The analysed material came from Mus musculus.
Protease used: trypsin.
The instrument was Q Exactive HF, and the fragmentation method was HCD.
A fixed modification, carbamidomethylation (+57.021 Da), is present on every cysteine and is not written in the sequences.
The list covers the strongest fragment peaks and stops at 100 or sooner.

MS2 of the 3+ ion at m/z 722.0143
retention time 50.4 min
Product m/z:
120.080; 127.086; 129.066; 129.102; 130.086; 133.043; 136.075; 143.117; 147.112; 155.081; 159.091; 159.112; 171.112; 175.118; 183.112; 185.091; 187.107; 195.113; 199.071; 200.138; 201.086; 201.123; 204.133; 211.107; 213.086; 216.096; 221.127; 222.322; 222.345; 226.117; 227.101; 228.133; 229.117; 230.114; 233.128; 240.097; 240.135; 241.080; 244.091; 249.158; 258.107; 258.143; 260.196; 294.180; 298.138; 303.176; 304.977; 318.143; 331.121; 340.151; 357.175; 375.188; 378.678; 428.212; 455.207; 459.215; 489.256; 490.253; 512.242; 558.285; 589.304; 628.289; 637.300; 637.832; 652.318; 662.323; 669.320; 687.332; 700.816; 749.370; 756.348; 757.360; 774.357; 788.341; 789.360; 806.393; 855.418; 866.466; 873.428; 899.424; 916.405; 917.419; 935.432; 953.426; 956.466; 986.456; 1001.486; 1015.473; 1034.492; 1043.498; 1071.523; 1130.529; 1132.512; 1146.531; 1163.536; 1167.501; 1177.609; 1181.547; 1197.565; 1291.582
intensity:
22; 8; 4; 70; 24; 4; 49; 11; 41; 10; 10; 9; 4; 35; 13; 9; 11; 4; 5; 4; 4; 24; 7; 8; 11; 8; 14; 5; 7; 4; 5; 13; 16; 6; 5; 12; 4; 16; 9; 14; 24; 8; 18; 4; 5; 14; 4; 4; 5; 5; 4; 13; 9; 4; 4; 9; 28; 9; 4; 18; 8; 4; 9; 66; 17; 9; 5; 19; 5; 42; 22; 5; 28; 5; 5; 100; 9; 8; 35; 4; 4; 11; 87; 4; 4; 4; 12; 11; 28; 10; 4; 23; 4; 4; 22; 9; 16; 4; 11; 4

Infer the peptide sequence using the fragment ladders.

The 3+ precursor ion, m/z 722.0143, has neutral mass 2163.021 Da.

y-ion ladder, read starting at the C-terminus, from H2O plus a proton (19.018):
y1 175.118: +156.100 = R
y2 303.176: +128.058 = Q
y3 489.256: +186.080 = W
y4 652.318: +163.062 = Y
y5 749.370: +97.052 = P
y6 806.393: +57.023 = G
y7 935.432: +129.039 = E
y8 1034.492: +99.060 = V
y9 1163.536: +129.044 = E
Step from the final y ion to the whole peptide (MH+): 1000.49 = a gap that this step does not resolve

From a start of one proton (1.007), the b ions read from the N-terminal end:
b ion 459.215: +458.208 = a gap that this step does not resolve
b ion 558.285: +99.070 = V
b ion 687.332: +129.047 = E
b ion 774.357: +87.025 = S
b ion 873.428: +99.071 = V
b ion 1001.486: +128.058 = Q
b ion 1130.529: +129.043 = E

Partial sequence: <gap 458.208>VESVQEVEGPYWQR.

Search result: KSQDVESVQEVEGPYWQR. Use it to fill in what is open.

458.208 = KSQD (calculated 458.213)
Whole peptide: calculated 2163.023 Da, measured 2163.021.

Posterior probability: 0.99
Peaks accounted for: [(127.09, "internal GP-CO"), (136.08, "imm. Y"), (155.08, "internal GP"), (159.09, "imm. W"), (159.11, "internal SV-CO"), (175.12, "y1+"), (187.11, "internal SV"), (200.14, "internal VQ-CO"), (201.12, "internal VE-CO"), (211.11, "internal VE-H2O"), (216.10, "internal SQ"), (228.13, "internal VQ"), (229.12, "internal VE"), (230.11, "b4++"), (240.10, "internal QE-H2O"), (244.09, "internal QD"), (258.11, "internal QE"), (303.18, "y2+"), (318.14, "internal GPY"), (331.12, "internal SQD"), (357.18, "internal VQE"), (375.19, "y5++"), (378.68, "b7-H2O++"), (428.21, "b8-H2O++"), (459.22, "b4+"), (489.26, "y3+"), (558.29, "b5+"), (637.30, "y10-H2O++"), (652.32, "y4+"), (669.32, "b6-H2O+"), (687.33, "b6+"), (749.37, "y5+"), (756.35, "b7-H2O+"), (774.36, "b7+"), (789.36, "y6-NH3+"), (806.39, "y6+"), (855.42, "b8-H2O+"), (873.43, "b8+"), (917.42, "y7-H2O+"), (935.43, "y7+"), (986.46, "b17-H2O++"), (1001.49, "b9+"), (1034.49, "y8+"), (1130.53, "b10+"), (1146.53, "y9-NH3+"), (1163.54, "y9+")]